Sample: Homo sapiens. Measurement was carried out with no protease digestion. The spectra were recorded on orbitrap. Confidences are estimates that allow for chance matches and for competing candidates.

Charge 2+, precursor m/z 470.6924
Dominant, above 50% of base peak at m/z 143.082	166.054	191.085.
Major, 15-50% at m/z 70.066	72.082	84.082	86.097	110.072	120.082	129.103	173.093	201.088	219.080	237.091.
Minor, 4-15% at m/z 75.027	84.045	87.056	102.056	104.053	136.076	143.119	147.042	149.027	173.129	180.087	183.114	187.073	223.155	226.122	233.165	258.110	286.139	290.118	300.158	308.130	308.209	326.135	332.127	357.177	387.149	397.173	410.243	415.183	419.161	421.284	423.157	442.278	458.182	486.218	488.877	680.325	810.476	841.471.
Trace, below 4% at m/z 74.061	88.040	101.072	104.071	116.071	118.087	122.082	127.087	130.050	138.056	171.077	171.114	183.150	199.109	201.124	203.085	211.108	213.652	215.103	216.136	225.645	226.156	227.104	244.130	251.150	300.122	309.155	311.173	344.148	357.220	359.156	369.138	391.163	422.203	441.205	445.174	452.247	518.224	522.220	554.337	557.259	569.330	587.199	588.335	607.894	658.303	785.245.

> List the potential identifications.
1) SMAEVDAAM[Oxidation], 99%

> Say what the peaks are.
72.08 imm(V), 84.05 imm(E-H2O), 88.04 imm(D), 102.06 imm(E), 104.05 imm(M), 166.05 y1, 173.09 y2-CH4SO, 191.09 a2, 219.08 b2, 237.09 y2, 244.13 y3-CH4SO, 258.11 DAA internal, 286.14 VDA internal, 290.12 b3, 300.16 AEV internal, 308.13 y3, 326.14 EVD-H2O internal, 332.13 MAE internal, 344.15 EVD internal, 357.18 VDAA internal, 359.16 y4-CH4SO, 391.16 a4, 415.18 AEVD internal, 419.16 b4, 423.16 y4, 518.22 b5, 522.22 y5, 658.30 y7-CH4SO

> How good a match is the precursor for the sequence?
A theoretical m/z of 470.6912 puts the error at +2.6 ppm.

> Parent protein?
Heterogeneous nuclear ribonucleoproteins A2/B1 (HNRNPA2B1, P22626), residues 71 to 79.

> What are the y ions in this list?
y1, y2, y3, y4 and y5.

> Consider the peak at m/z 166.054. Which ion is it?
What appears at m/z 166.054 is y1, namely the last residue (M), charge 1+.